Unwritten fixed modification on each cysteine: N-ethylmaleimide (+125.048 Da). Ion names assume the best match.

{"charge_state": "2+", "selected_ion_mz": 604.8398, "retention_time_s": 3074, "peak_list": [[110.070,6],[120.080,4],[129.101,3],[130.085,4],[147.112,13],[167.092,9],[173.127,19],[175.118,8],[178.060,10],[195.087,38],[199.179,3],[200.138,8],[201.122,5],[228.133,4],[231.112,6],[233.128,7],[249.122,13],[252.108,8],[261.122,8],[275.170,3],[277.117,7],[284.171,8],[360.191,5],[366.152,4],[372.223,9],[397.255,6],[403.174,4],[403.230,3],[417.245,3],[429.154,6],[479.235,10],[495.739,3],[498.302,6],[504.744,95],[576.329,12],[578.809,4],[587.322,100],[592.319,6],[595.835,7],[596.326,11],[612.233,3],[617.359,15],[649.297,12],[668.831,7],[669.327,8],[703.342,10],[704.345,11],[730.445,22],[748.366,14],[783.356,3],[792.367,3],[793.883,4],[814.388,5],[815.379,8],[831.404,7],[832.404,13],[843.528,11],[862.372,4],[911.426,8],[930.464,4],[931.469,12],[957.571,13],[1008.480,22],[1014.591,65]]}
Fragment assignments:
- y1 +R, 175.118
- y3 +LE, 417.245
- y5 +TV, 617.359
- y6 +I, 730.445
- y7 +L, 843.528
- y8 +N, 957.571
- y9 +G, 1014.591
- y10^2 +H, 576.329
- b2 +GH, 195.087
- b3 +G, 252.108
- b4 +N, 366.152
- b5 +L, 479.235
- b6 +I, 592.319
- y4-H2O, 498.302
- a2, 167.092
- prec-H2O^2, 595.835
- prec-NH3^2, 596.326
- imm. H, 110.070
Peptide matches:
- GHGNLITVLER | 99%
Mods: none
Formula: C52H89N17O16
Precursor error: -1.9 ppm
Intensity explained: 33%
Bonds covered: 8 of 10
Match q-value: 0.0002

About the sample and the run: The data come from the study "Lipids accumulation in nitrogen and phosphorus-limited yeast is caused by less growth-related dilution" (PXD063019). The study's record names Yarrowia lipolytica and Rhodotorula toruloides. Protease for the digest: trypsin. The fragmentation method was HCD.